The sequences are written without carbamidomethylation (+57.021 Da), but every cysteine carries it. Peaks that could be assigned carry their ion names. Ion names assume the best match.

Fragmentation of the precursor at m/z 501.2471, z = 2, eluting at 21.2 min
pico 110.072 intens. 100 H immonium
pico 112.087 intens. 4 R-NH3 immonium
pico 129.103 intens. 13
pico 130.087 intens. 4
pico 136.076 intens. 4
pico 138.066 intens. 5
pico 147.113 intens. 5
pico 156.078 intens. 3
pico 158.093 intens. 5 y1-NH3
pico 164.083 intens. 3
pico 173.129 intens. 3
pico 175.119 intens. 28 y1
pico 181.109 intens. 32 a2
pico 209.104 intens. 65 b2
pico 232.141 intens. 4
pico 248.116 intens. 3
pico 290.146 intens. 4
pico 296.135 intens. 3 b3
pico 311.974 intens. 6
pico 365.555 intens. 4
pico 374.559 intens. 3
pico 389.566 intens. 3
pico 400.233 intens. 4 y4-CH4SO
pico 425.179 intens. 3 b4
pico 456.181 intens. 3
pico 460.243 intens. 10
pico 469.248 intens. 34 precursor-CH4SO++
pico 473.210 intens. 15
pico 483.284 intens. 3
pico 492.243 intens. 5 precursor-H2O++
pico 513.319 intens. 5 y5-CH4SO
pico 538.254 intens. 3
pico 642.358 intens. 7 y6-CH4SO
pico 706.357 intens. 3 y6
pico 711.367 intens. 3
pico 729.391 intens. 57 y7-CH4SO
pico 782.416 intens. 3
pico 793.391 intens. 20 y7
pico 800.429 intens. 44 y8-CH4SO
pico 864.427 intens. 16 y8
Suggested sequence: HASELAAM[Oxidation]R
Probability: 99%
Other candidates: -
Modified residues: oxidation on M8
Molecular formula: C40H68N14O14S
Error: +3.6 ppm
Bonds covered: 5 of 8
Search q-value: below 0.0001
Protein's organism: Bombyx mori
Order not fixed by the main ion series: L5-M8

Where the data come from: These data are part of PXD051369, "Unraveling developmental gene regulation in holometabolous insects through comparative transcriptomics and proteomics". The biological source of the sample is Bombyx mori. Sample details: material: whole animal; time: pupa, day 3 post-pupation; stage: pupa. Digestion protease: trypsin. Fragmentation by HCD; spectra measured on Orbitrap Exploris 480.